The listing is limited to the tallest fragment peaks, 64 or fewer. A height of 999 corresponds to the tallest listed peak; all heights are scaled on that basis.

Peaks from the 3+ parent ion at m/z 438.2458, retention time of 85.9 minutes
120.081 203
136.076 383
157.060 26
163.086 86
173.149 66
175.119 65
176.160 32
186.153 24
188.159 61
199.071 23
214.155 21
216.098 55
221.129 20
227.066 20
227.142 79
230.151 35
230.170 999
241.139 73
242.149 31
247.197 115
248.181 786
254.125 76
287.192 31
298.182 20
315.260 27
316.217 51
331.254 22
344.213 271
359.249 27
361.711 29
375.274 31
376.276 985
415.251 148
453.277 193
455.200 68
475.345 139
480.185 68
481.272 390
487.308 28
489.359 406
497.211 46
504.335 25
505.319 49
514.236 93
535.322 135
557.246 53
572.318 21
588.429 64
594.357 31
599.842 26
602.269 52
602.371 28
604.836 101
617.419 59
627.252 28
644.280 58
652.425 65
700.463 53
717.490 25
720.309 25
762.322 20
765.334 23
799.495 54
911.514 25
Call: NENRFYLK(tmt) 99%
Precursor error: +1.3 ppm | Explained intensity: 48% | Bonds covered: 6 of 7 | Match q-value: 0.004 | Protein's organism: Homo sapiens | Precursor neutral mass: 1311.716 Da
Annotated peaks: imm. F (120.08); imm. Y (136.08); a2 (216.10); b2-NH3 (227.07); cleaved tag (230.17); y1-NH3 (359.25); y1 (376.28); y2 (489.36); b4-NH3 (497.21); b4 (514.24); y6++ (535.32); y7++ (599.84); b5-NH3 (644.28); y3 (652.43); y4 (799.50)

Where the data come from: Species: Homo sapiens. Conditions of this sample: material: lung tissue; clinical group: never-smoker lung adenocarcinoma without EGFR or ALK alteration; extract: tryptic peptides, high-pH reversed-phase fraction, global proteome; fraction: 12. The proteins were cleaved with trypsin. Measured on Q Exactive (HCD).